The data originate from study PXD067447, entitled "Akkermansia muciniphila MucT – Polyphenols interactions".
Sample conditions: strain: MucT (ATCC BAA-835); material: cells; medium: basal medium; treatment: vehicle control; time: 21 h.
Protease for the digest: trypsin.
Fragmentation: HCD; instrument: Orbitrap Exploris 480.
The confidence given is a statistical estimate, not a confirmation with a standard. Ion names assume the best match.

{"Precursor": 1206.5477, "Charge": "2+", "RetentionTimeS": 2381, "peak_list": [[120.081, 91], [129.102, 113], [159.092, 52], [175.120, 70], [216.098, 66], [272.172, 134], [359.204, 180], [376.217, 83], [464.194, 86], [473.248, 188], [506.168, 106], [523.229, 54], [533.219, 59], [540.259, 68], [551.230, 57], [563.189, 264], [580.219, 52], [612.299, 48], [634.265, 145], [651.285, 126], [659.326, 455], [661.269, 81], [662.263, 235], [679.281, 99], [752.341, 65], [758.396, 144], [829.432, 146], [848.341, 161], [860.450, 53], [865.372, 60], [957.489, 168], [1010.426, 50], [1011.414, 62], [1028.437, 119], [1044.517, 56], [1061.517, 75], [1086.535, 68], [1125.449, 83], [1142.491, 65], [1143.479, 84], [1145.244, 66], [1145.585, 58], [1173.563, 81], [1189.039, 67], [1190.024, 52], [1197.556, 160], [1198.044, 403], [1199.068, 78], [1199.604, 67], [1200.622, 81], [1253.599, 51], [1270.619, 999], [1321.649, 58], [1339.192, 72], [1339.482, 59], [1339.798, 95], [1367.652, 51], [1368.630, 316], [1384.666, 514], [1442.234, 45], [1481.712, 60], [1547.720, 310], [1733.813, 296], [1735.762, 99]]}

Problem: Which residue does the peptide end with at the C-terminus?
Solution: Arginine (R)

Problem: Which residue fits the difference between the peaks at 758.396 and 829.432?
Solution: They sit 71.036 apart, and that matches alanine (A) (residue mass 71.037).

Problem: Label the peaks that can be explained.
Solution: y1 +R 175.120, y2 +P 272.172, y3 +S 359.204, y4 +N 473.248, y5 +W 659.326, y6 +V 758.396, y7 +A 829.432, y8 +Q 957.489, y9 +E 1086.535, y10 +S 1173.563, y11 +P 1270.619, y12 +N 1384.666, y13 +Y 1547.720, y14 +W 1733.813, b2 +QS 216.098, b6 580.219, b7 +V 679.281, b8 +W 865.372, b9 +Y 1028.437, y11-NH3 1253.599, b5-NH3 506.168, b6-NH3 563.189, b7-NH3 662.263, b8-NH3 848.341, b9-H2O 1010.426, b9-NH3 1011.414, b10-NH3 1125.449, b16-H2O 1735.762, p-NH3++ 1198.044, int WYN 464.194, int PSEQAV 612.299, imm(F) 120.081, imm(W) 159.092

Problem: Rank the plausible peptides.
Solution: QSCFGGVWYNPSEQAVWNSPR, probability 0.99